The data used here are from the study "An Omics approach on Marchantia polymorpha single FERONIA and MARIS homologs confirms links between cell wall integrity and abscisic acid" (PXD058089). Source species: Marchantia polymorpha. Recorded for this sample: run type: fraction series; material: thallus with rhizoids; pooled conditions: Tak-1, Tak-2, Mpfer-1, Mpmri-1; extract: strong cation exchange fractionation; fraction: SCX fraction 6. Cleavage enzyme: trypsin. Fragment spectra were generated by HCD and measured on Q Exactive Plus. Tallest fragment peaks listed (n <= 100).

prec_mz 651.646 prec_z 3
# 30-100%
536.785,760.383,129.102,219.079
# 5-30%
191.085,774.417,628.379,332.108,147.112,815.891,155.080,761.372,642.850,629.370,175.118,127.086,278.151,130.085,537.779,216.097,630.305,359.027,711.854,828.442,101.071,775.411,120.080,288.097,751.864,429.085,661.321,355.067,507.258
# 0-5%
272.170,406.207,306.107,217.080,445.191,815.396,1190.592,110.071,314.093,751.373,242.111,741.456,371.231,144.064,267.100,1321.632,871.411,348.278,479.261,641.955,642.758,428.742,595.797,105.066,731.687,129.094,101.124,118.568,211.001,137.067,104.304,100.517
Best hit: M(+15.99)ASQPTMNSSKPATVQMK
Certainty: very strong
Mods: oxidation on M1 | Calculated mass: 1951.9166 Da | Share of listed intensity explained: 46% | Backbone bonds with an ion: 10 of 17 | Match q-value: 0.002 | Source protein: Uncharacterized protein (AXG93_1860s1430, A0A176VFV6) | Location: 239-256 | Organism: Marchantia polymorpha | Observed mass: 1951.916 Da
Assignments: 101.071 immonium Q, 129.102 y1-H2O, 130.085 y1-NH3, 147.112 y1, 155.080 b2-CH4SO, 191.085 a2, 219.079 b2, 242.111 b3-CH4SO, 278.151 y2, 288.097 b3-H2O, 306.107 b3, 406.207 y3, 630.305 prec-CH4SO(3+), 661.321 y12(2+), 711.854 y13(2+), 751.373 y14-H2O(2+), 751.864 y14-NH3(2+), 760.383 y14(2+), 774.417 y7, 815.396 y15-H2O(2+), 815.891 y15-NH3(2+), 1190.592 y11, 1321.632 y12